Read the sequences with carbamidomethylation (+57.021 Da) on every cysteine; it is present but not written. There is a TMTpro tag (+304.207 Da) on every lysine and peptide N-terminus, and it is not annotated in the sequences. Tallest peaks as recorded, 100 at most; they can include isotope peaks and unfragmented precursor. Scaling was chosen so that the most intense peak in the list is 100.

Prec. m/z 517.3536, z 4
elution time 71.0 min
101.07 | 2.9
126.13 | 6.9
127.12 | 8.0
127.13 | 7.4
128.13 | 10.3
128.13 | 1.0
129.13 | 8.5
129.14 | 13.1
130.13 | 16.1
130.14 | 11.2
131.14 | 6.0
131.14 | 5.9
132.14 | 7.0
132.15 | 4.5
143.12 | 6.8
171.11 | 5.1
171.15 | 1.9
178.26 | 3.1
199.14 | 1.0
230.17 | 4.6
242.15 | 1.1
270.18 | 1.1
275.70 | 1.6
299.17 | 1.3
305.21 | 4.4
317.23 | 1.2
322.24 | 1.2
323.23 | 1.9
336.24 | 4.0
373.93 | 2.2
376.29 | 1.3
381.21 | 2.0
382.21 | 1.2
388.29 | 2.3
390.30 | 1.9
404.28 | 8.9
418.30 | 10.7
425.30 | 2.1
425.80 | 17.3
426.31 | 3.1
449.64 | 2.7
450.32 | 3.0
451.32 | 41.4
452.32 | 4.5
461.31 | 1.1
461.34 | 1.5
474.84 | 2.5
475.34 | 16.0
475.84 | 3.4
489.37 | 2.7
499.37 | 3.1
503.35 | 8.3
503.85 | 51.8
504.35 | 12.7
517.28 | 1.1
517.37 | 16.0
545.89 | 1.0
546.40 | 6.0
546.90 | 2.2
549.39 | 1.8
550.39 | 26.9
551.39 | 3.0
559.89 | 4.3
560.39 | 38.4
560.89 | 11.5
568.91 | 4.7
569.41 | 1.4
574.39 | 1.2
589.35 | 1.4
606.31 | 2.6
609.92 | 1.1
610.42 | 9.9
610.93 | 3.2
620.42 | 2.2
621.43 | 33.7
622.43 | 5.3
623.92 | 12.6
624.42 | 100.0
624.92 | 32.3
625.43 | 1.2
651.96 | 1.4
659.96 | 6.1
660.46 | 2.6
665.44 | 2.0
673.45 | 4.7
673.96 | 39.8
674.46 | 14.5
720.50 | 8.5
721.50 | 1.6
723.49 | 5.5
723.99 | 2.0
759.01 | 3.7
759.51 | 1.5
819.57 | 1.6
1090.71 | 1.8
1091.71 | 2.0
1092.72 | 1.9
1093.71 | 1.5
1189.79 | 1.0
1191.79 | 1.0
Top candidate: LKVGLQVVAVK
Assignment confidence: 99%
Not ruled out: none found
Chemical formula: C78[13C]21H175N17[15N]6O22; Theoretical neutral mass: 2065.3809 Da; Bonds covered: 10 of 10; Source protein: 60 kDa heat shock protein, mitochondrial (Hspd1, P63038); Position in protein: 291-301; Precursor neutral mass: 2065.385 Da
Marked peaks: 451.32 = y1; 550.39 = y2; 275.70 = y2(2+); 621.43 = y3; 720.50 = y4; 819.57 = y5; 418.30 = b1; 425.80 = b2(2+); 475.34 = b3(2+); 503.85 = b4(2+); 560.39 = b5(2+); 624.42 = b6(2+); 673.96 = b7(2+); 723.49 = b8(2+); 759.01 = b9(2+); 665.44 = b7-NH3(2+); 390.30 = a1; 143.12 = int GL-CO; 171.11 = int GL; 171.15 = int VV-CO; 199.14 = int VV; 242.15 = int LQ; 270.18 = int VGL; 299.17 = int GLQ; 101.07 = immonium Q; 305.21 = whole tag; 126.13 = reporter; 127.12 = reporter; 127.13 = reporter; 128.13 = reporter; 128.13 = reporter; 129.13 = reporter; 129.14 = reporter; 130.13 = reporter; 130.14 = reporter; 131.14 = reporter; 131.14 = reporter; 132.14 = reporter; 132.15 = reporter; 426.31 = b2(2+)+i; 452.32 = y1+i; 475.84 = b3(2+)+i; 504.35 = b4(2+)+i; 551.39 = y2+i; 560.89 = b5(2+)+i; 622.43 = y3+i; 624.92 = b6(2+)+i; 625.43 = b6(2+)+2i; 674.46 = b7(2+)+i; 721.50 = y4+i; 723.99 = b8(2+)+i; 759.51 = b9(2+)+i

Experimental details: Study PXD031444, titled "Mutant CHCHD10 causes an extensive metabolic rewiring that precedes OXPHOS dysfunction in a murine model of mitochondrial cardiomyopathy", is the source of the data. Species of origin: Mus musculus. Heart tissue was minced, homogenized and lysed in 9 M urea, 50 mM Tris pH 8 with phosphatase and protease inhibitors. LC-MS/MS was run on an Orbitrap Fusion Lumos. Recorded for this sample: material: heart. Cleavage enzyme: trypsin. The spectra come from Orbitrap Fusion Lumos, and fragmentation was by HCD.